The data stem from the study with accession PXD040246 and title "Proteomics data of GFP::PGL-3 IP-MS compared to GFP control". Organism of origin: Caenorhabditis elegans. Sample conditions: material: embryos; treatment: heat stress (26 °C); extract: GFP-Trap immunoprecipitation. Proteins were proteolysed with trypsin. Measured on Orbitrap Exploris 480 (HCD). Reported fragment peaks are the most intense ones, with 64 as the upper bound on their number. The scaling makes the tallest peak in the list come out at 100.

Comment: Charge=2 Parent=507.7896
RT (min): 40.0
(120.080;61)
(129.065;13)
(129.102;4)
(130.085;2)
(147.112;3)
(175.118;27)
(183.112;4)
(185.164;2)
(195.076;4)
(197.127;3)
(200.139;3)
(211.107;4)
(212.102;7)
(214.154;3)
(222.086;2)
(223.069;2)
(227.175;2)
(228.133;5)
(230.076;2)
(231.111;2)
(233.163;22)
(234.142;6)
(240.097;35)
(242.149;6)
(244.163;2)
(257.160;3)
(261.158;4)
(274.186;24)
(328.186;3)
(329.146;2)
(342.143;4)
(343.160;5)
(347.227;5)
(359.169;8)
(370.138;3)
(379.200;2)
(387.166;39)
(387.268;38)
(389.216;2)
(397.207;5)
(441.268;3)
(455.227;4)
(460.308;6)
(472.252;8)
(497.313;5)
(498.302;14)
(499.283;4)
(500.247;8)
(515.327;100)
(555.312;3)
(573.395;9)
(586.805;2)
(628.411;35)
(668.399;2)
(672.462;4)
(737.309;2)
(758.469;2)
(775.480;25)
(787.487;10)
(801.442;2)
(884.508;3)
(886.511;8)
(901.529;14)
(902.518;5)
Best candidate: (pyro)-EQFIQIVR
Assignment confidence: 75%
Fragment assignments:
Imm-F 120.080
y1 175.118
a2 212.102
internal IQ-28 214.154
b2-18 222.086
b2-17 223.069
internal FI-28 233.163
b2 240.097
internal IQ 242.149
y2-17 257.160
internal FI 261.158
y2 274.186
a3 359.169
b3-17 370.138
b3 387.166
y3 387.268
internal QFI 389.216
a4 472.252
y4-17 498.302
b4 500.247
y4 515.327
y5 628.411
y6 775.480
y7-17 886.511